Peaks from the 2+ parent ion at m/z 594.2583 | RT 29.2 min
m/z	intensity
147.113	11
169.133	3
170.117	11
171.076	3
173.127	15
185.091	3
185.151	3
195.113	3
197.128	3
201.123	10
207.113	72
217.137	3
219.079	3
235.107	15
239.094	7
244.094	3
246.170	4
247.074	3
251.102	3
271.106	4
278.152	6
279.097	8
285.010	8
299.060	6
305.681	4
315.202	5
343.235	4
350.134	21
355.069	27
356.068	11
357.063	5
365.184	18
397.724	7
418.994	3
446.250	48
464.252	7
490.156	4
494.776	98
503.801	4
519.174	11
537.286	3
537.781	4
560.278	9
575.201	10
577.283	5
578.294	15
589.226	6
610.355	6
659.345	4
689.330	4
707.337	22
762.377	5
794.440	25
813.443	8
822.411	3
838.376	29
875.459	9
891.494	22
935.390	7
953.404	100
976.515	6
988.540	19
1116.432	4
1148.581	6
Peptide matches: {"AYDMENVSMK": 0.99}
Chemical formula: C49H78N12O18S2
Monoisotopic mass: 1186.4998 Da
Matched intensity: 43%
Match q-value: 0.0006
Order not shown by the fragments: A1-Y2
Marked peaks: y1 at 147.113, y2 at 278.152, y3 at 365.184, y4 at 464.252, y5 at 578.294, y6 at 707.337, y7 at 838.376, y8 at 953.404, b2 at 235.107, b3 at 350.134, y6-H2O at 689.330, y8-H2O at 935.390, a2 at 207.113, int(SM) at 219.079, int(EN) at 244.094, int(DM) at 247.074, int(YD-CO) at 251.102, int(YD) at 279.097, int(DMEN) at 490.156

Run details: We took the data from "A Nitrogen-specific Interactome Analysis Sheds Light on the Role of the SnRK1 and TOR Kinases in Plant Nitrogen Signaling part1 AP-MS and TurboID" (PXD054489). The sample was sourced from Arabidopsis thaliana. The sample: strain: PSB-D cell culture; material: cell suspension culture cells. Proteolytic enzyme: trypsin. Mass spectrometer used: Q Exactive.